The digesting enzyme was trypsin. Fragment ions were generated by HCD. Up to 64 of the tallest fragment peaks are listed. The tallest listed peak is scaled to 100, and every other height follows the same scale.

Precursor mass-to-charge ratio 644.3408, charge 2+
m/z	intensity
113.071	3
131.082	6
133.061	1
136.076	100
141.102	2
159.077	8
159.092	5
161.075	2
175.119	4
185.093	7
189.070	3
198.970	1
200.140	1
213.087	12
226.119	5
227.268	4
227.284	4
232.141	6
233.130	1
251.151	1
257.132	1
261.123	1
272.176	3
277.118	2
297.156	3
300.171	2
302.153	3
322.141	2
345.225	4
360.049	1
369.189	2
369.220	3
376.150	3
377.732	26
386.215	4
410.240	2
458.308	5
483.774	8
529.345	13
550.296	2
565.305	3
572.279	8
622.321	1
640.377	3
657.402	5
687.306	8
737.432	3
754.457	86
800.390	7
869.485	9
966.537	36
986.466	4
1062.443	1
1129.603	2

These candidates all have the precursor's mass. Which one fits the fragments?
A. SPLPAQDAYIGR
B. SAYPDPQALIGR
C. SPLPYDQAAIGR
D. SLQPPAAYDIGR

SAYPDPQALIGR, labeled B.

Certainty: 0.99
Fragment matches: a2 131.08 | immonium Y 136.08 | b2 159.08 | y1 175.12 | internal-PD-CO 185.09 | internal-PD 213.09 | internal-PQ 226.12 | y2 232.14 | internal-YP-CO 233.13 | internal-YP 261.12 | internal-PQA 297.16 | b3 322.14 | y3 345.23 | y7-NH3++ 369.22 | internal-YPD 376.15 | y7++ 377.73 | internal-PQAL 410.24 | y4 458.31 | y9++ 483.77 | y5 529.35 | y10++ 565.31 | internal-PDPQAL 622.32 | y6-NH3 640.38 | y6 657.40 | y7-NH3 737.43 | y7 754.46 | y8 869.49 | y9 966.54 | y10 1129.60